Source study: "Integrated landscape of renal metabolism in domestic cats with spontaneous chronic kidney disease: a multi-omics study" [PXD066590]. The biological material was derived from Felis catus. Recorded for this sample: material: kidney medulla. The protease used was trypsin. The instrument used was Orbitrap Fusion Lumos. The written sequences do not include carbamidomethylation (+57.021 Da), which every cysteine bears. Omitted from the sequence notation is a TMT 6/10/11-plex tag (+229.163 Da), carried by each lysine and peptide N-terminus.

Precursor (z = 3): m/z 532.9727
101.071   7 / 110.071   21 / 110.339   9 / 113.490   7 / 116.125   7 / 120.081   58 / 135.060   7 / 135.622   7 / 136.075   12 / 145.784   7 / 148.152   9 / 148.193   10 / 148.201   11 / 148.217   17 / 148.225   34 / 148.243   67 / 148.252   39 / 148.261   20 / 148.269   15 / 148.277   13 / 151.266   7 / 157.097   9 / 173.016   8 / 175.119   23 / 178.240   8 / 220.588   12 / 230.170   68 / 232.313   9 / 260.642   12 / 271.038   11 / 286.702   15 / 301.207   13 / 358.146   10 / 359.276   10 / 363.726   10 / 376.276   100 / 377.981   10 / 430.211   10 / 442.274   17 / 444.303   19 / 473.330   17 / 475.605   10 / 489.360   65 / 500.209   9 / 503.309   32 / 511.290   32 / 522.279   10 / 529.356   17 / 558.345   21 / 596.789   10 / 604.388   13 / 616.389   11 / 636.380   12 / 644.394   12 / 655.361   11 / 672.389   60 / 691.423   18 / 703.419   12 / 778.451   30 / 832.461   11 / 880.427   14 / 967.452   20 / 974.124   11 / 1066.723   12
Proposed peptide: TINNFSSDIK [99%]
Modifications: only the fixed ones | Molecular formula: C65[13C]8H119N15[15N]2O22 | Monoisotopic mass: 1595.8925 Da | Intensity explained: 39% | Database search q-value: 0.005 | Source protein: Plastin 1 (PLS1, A0ABI7YV17) | Protein positions: 380-389
Marked peaks: y_1 at 376.276 | y_2 at 489.360 | y_3 at 604.388 | y_4 at 691.423 | y_5 at 778.451 | b_2 at 444.303 | b_3 at 558.345 | b_4 at 672.389 | b_4-NH3 at 655.361 | a_4 at 644.394 | F immonium at 120.081 | intact tag at 230.170